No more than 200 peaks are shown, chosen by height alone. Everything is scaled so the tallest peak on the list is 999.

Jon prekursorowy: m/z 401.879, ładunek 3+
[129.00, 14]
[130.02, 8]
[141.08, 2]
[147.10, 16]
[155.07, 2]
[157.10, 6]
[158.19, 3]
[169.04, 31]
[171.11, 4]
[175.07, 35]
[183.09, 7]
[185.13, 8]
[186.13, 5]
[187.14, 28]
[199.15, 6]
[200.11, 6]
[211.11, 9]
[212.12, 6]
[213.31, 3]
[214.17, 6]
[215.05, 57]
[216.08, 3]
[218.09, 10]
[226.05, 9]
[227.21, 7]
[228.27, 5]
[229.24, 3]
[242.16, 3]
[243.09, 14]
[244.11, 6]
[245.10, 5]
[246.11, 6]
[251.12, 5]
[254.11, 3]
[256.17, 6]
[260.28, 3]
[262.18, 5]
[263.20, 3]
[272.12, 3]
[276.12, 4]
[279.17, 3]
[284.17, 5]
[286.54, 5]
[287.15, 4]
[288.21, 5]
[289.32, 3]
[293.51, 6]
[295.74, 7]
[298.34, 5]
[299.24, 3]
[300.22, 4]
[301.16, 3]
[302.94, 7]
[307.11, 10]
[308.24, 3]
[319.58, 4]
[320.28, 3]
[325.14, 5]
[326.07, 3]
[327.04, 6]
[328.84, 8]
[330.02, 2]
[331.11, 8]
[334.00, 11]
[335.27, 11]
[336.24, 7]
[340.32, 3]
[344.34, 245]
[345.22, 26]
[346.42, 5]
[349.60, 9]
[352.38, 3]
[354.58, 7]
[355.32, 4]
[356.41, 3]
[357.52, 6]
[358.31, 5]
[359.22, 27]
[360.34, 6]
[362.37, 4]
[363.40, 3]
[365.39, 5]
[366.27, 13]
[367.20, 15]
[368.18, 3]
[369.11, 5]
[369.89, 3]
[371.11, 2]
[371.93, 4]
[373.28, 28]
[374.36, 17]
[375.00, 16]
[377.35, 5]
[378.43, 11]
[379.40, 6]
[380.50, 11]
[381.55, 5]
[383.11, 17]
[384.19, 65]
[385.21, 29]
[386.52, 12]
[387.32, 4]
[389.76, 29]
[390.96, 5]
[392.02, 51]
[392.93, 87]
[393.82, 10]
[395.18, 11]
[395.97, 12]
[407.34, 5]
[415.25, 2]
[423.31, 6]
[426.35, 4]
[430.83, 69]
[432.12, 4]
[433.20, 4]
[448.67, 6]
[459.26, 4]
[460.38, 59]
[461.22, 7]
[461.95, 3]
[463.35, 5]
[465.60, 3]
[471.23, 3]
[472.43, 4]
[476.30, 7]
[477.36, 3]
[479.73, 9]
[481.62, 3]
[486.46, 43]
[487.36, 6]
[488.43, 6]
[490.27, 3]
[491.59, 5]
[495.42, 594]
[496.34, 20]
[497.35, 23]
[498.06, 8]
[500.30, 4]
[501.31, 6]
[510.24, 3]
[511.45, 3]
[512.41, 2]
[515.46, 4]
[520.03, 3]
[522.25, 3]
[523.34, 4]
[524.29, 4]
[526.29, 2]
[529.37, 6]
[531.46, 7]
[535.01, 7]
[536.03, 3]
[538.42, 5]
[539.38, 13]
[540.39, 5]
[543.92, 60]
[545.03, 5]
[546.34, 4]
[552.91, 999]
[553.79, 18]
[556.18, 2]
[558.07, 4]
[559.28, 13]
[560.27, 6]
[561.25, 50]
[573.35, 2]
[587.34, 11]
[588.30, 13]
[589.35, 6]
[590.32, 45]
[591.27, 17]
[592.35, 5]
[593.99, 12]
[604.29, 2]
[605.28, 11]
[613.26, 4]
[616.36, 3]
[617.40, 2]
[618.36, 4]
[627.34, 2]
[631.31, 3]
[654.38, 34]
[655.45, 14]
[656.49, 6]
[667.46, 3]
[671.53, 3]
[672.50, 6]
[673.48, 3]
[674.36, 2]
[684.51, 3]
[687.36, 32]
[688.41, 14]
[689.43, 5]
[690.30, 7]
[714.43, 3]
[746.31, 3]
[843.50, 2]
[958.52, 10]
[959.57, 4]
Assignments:
359.22	y3+
373.28	y6++
430.83	y7++
495.42	y8++
552.91	y9++
215.05	b2+
344.34	b3+
486.46	y8-H2O++
543.92	y9-H2O++
187.14	a2+
360.34	y3+ M+1
Best hit: VDEDRTEIVK, very high, 99%
Calculated mass: 1202.6143 Da | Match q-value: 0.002 | Protein match: Molecular chaperone HtpG (SAMN02745229_01475, A0A1M5YH52) | Order taken from the database: R5-E7, I8-K10

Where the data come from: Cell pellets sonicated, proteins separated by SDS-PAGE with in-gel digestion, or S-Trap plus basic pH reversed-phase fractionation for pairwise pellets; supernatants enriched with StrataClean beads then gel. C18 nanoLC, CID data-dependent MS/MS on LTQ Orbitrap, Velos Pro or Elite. Sample conditions: medium: YCFA medium. The proteins had been digested by trypsin. The technique used to fragment the peptides was CID. Fragment tolerance: 0.5 m/z.